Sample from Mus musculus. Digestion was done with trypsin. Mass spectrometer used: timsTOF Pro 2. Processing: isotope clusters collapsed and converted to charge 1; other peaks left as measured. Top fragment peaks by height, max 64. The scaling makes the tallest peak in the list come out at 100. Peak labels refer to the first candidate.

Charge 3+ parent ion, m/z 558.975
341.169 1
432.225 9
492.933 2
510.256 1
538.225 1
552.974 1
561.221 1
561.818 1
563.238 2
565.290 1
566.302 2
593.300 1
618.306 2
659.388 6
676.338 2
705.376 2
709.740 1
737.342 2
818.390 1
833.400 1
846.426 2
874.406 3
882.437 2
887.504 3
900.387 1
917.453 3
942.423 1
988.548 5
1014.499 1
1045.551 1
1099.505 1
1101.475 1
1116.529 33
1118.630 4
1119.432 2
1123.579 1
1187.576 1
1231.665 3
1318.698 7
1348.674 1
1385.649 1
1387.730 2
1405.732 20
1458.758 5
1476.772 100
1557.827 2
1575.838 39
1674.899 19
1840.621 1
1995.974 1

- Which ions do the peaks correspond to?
  y4 432.225 | y6 +VK 659.388 | y8 +VE 887.504 | y9 +T 988.548 | y11 +DK 1231.665 | y12 +S 1318.698 | y13 +S 1405.732 | y14 +A 1476.772 | y15 +V 1575.838 | y13-H2O 1387.730 | y14-H2O 1458.758 | y15-H2O 1557.827 | parent-H2O³⁺ 552.974 | parent 1674.899

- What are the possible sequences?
    VVASSDKTVEVKPGMK, 99%

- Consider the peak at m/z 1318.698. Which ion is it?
  You are looking at y12 at m/z 1318.698, which corresponds to the last 12 residues (SDKTVEVKPGMK), charge 1+.